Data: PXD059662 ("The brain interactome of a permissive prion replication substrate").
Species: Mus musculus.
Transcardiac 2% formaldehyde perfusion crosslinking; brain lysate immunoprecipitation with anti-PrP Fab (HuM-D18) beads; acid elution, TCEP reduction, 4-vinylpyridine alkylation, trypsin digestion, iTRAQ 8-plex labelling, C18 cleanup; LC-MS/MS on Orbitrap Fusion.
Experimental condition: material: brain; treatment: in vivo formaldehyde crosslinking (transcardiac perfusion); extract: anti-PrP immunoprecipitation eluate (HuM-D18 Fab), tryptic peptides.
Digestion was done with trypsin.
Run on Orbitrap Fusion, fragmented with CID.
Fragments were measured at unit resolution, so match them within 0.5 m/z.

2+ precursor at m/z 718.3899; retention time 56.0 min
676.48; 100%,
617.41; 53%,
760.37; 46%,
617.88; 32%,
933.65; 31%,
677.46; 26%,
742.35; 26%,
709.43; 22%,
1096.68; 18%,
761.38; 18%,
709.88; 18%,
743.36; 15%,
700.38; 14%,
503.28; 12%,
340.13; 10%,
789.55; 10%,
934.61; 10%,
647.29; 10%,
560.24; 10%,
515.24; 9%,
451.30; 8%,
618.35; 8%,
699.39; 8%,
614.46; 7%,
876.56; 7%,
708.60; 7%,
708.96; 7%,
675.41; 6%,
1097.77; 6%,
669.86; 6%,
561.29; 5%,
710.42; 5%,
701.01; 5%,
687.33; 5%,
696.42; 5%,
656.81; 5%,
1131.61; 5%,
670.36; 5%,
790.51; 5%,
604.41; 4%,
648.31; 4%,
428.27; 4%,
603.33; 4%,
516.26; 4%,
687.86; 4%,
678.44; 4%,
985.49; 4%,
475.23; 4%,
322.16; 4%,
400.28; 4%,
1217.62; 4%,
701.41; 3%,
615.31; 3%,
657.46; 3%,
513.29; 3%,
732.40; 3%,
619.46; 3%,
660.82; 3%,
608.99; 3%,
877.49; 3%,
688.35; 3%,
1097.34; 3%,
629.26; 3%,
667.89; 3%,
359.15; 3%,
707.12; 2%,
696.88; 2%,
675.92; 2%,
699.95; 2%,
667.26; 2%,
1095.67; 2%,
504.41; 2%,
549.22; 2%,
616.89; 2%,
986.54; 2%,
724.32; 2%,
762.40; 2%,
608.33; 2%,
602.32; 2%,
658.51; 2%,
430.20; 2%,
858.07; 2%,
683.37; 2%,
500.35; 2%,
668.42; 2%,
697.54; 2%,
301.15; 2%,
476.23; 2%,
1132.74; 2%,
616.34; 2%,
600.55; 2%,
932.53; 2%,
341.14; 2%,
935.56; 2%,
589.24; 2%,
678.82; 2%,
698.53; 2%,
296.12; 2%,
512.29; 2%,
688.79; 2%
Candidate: TTHYGSLPQK[iTRAQ8plex]
Reliability: confident, 99%
Modified residues: an iTRAQ 8-plex tag on K10; Molecular formula: C57[13C]7H102N17[15N]O19; Error: -8.4 ppm; Matched intensity: 61%; From protein: Myelin basic protein (Mbp, P04370); Position in protein: 196-205; Species: Mus musculus; Precursor neutral mass: 1434.765 Da; Order not shown by the fragments: P8-Q9
Fragment matches:
451.30,y1
676.48,y3
789.55,y4
876.56,y5
933.65,y6
1096.68,y7
617.41,y8(2+)
340.13,b3
503.28,b4
560.24,b5
647.29,b6
760.37,b7
985.49,b9
322.16,b3-18
629.26,b6-18
742.35,b7-18
475.23,a4
732.40,a7
709.43,prec-18(2+)
504.41,b4+i
648.31,b6+i
677.46,y3+i
743.36,b7-18+i
761.38,b7+i
790.51,y4+i
877.49,y5+i
934.61,y6+i
986.54,b9+i